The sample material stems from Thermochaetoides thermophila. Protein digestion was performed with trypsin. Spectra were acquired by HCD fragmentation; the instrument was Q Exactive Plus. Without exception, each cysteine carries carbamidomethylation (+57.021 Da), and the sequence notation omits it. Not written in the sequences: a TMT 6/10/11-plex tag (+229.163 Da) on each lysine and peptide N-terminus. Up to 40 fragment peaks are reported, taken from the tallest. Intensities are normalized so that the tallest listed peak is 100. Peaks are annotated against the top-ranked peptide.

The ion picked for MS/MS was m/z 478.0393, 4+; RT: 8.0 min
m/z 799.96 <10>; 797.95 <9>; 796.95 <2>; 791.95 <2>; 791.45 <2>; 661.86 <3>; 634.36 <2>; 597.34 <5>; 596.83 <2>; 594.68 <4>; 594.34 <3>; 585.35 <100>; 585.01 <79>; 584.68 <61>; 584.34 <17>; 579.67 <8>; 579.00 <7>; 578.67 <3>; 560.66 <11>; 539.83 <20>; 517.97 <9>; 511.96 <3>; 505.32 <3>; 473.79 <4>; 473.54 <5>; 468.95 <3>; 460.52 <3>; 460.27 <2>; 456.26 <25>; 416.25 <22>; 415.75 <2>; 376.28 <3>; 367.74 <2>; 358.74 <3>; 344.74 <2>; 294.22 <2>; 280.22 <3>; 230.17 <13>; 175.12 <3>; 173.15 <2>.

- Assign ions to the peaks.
  376.28 = y1 +K, 505.32 = y2 +E, 634.36 = y3 +E, 539.83 = y5(2+) +SK, 597.34 = y6(2+) +D, 661.86 = y7(2+) +E, 294.22 = b1(2+) +K, 358.74 = b2(2+) +E, 416.25 = b3(2+) +D, 468.95 = b6(3+) +SKE, 511.96 = b7(3+) +E, 473.54 = precursor-H2O(4+), 473.79 = precursor-NH3(4+), 230.17 = cleaved tag

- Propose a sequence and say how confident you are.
  KEDSKEEK (very high, 99%)

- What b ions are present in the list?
  b1, b2, b3, b6 and b7.

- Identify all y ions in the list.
  y1, y2, y3, y5, y6 and y7.